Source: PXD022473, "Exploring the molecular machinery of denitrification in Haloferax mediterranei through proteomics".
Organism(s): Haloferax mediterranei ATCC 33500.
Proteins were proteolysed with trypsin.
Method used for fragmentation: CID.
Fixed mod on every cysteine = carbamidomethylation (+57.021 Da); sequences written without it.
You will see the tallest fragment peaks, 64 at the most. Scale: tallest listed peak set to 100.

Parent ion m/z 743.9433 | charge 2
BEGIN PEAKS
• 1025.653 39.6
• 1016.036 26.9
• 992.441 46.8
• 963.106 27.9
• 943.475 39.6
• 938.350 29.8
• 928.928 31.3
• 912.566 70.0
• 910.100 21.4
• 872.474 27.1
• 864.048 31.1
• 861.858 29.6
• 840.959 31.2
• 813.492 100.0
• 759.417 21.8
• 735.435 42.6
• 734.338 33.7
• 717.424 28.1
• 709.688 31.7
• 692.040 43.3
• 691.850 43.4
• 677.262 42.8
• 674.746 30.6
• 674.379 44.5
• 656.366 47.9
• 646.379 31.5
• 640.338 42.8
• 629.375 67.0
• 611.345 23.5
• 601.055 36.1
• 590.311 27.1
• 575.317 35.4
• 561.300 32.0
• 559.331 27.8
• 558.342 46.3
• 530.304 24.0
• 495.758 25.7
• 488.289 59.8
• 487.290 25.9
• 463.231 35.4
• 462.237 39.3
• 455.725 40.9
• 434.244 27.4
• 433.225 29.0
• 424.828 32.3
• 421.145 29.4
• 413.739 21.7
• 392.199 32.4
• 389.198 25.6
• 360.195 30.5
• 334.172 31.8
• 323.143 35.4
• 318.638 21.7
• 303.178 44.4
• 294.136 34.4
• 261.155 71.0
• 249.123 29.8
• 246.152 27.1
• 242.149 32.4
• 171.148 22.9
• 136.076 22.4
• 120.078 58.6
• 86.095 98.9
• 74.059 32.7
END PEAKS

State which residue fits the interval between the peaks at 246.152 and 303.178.
With a residue mass of 57.021, glycine (G) matches the gap of 57.026.

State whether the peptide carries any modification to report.
No, none to report.

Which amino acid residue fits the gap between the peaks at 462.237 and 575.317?
The gap equals 113.080 and corresponds to leucine or isoleucine (L/I), which has a residue mass of 113.084.

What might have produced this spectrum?
AGLGYLVALAAALGAR (0.99)

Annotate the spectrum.
86.095 [immonium L/I], 136.076 [immonium Y], 242.149 [b3], 246.152 [y2], 303.178 [y3], 462.237 [b5], 487.290 [y5], 558.342 [y6], 575.317 [b6], 629.375 [y7], 656.366 [b7-H2O], 674.379 [b7], 735.435 [prec-NH3²⁺], 813.492 [y9], 912.566 [y10], 1025.653 [y11]